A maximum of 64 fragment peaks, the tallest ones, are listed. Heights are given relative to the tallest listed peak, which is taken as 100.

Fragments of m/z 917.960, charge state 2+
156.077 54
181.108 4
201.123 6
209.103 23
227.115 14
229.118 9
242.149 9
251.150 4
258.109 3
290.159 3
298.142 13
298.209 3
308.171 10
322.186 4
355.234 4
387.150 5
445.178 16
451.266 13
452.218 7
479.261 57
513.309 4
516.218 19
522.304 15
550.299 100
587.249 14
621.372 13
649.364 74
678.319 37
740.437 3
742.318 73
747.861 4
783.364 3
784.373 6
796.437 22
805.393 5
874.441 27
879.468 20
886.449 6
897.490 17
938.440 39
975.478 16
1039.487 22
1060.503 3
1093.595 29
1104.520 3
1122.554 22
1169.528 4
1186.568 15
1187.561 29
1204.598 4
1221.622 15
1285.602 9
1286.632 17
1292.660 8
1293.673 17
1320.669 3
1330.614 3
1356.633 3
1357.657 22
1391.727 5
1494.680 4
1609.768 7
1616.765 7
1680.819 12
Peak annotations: 156.077: y1 +H, 227.115: y2 +A, 445.178: y4 +M[Oxidation]A, 516.218: y5 +A, 742.318: y7 +PE, 938.440: y9 +PV, 1039.487: y10 +T, 1186.568: y11 +F, 1285.602: y12 +V, 229.118: b2 +DL, 479.261: b4 +LH, 550.299: b5 +A, 649.364: b6 +V, 796.437: b7 +F, 897.490: b8 +T, 1093.595: b10 +PV, 209.103: y2-H2O, 678.319: y7-CH4SO, 874.441: y9-CH4SO, 1122.554: y11-CH4SO, 1221.622: y12-CH4SO, 1292.660: y13-CH4SO, 879.468: b8-H2O, 201.123: a2, 451.266: a4, 522.304: a5, 621.372: a6, 251.150: internal LH, 298.142: internal PEA, 308.171: internal HAV, 322.186: internal LHA, 587.249: internal PEAM[Oxidation]AA
Call: DLLHAVFTPVPEAM[Oxidation]AAH [99%]
Theoretical neutral mass: 1833.9084 Da | Explained intensity: 78% | Cleavages seen: 11 of 16 | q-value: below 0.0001 | Protein's organism: Sordaria macrospora | Measured neutral mass: 1833.905 Da

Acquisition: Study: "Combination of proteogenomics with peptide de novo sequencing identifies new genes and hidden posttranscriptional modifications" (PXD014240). Species: Sordaria macrospora. Recorded for this sample: strain: R19027 (wild type); genotype: wild type; genome: PRJNA391581; material: mycelium; time: 7 days; medium: BMM liquid medium; method: trypsin digestion, pH 8. Protease: trypsin.